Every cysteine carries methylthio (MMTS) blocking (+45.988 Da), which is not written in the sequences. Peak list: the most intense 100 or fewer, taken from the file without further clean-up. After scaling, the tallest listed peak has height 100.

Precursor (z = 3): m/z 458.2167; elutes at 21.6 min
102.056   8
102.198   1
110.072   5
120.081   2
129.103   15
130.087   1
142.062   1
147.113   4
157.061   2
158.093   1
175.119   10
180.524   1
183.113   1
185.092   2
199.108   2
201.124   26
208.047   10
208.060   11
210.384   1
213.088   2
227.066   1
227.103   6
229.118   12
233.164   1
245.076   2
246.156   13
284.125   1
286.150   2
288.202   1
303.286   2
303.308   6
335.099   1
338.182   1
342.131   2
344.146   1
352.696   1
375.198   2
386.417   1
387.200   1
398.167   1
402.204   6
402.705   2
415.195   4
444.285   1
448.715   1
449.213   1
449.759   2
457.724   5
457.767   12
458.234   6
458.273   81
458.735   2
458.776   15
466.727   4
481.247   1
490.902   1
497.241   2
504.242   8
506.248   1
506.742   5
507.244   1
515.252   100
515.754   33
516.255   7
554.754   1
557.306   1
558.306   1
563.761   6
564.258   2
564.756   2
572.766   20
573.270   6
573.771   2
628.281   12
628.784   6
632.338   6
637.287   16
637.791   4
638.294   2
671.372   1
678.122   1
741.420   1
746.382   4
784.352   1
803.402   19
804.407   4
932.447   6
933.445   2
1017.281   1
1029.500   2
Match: VEDPEGNKEEAR 0.99
Modified residues: none | Theoretical neutral mass: 1371.6266 Da | Precursor error: +1.2 ppm | Share of listed intensity explained: 64% | Bond coverage: 11 of 11 | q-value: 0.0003 | Protein's organism: Mus musculus | Order not fixed by the main ion series: none
Labelled peaks: 102.056 = E immonium; 158.093 = y(1)-17; 175.119 = y(1); 185.092 = internal-DP-28; 199.108 = internal-PE-28; 201.124 = a(2); 213.088 = internal-DP; 227.066 = internal-ED-18; 227.103 = internal-PE; 229.118 = b(2); 245.076 = internal-ED; 246.156 = y(2); 284.125 = internal-PEG; 342.131 = internal-EDP; 344.146 = b(3); 375.198 = y(3); 398.167 = internal-PEGN; 402.204 = y(7)^2; 402.705 = y(7)^2 iso1; 466.727 = y(8)^2; 504.242 = y(4); 506.248 = y(9)-18^2; 506.742 = y(9)-17^2; 507.244 = y(9)-17^2 iso1; 515.252 = y(9)^2; 515.754 = y(9)^2 iso1; 516.255 = y(9)^2 iso2; 563.761 = y(10)-18^2; 564.258 = y(10)-18^2 iso1; 564.756 = y(10)-18^2 iso2; 572.766 = y(10)^2; 573.270 = y(10)^2 iso1; 573.771 = y(10)^2 iso2; 628.281 = y(11)-18^2; 628.784 = y(11)-18^2 iso1; 632.338 = y(5); 637.287 = y(11)^2; 637.791 = y(11)^2 iso1; 638.294 = y(11)^2 iso2; 746.382 = y(6); 803.402 = y(7); 804.407 = y(7) iso1; 932.447 = y(8); 933.445 = y(8) iso1; 1029.500 = y(9)

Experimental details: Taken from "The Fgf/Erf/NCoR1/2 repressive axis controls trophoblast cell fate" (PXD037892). Species: Mus musculus. Digestion protease: trypsin. Peptides were fragmented with HCD.